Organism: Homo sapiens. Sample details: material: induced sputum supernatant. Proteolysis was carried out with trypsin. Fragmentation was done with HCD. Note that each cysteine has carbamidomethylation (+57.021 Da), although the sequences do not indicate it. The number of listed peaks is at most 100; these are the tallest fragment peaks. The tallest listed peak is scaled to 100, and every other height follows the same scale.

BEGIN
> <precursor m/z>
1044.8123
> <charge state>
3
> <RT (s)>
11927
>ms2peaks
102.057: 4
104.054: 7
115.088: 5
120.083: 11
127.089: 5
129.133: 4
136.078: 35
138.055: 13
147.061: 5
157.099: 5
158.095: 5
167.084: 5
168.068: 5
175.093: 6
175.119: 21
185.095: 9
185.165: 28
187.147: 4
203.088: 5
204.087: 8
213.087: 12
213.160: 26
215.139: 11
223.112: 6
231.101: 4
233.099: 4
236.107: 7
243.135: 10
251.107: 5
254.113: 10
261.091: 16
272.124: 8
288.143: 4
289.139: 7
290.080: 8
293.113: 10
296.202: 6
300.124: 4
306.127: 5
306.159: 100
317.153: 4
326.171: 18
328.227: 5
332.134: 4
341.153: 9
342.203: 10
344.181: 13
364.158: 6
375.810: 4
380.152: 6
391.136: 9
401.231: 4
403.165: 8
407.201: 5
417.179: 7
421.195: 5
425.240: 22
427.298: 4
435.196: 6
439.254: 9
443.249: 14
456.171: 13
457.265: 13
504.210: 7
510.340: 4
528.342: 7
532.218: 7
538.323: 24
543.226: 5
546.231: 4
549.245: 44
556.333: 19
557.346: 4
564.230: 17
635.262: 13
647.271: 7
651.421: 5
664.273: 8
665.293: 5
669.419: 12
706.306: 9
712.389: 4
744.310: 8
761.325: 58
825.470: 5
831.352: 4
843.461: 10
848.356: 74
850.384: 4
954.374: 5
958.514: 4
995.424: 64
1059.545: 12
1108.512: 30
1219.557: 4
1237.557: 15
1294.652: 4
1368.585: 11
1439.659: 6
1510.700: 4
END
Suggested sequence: [+43.0058]-VIETLLMDTPSSYEAAMELFSPDQDMR
Conf.: confident
Modifications: carbamylation on the N-terminus
Calculated monoisotopic mass: 3131.4137 Da
Cleavages seen: 12 of 26
Precursor neutral mass: 3131.415 Da
Assigned peaks:
ion	m/z
imm. E	102.057
imm. M	104.054
a1	115.088
imm. F	120.083
imm. Y	136.078
y1-NH3	158.095
y1	175.119
internal PD	213.087
internal TL	215.139
internal IE	243.135
internal PSS-H2O	254.113
internal ME	261.091
internal PSS	272.124
internal YE	293.113
y2	306.159
internal IET-H2O	326.171
internal IET	344.181
internal EAAM	403.165
internal PDQD	456.171
internal IETL	457.265
y4-NH3	532.218
y4	549.245
internal PSSYE	564.230
y5	664.273
y6	761.325
b7	843.461
y7	848.356
y8	995.424
b9	1059.545
y9	1108.512
y10	1237.557
y11	1368.585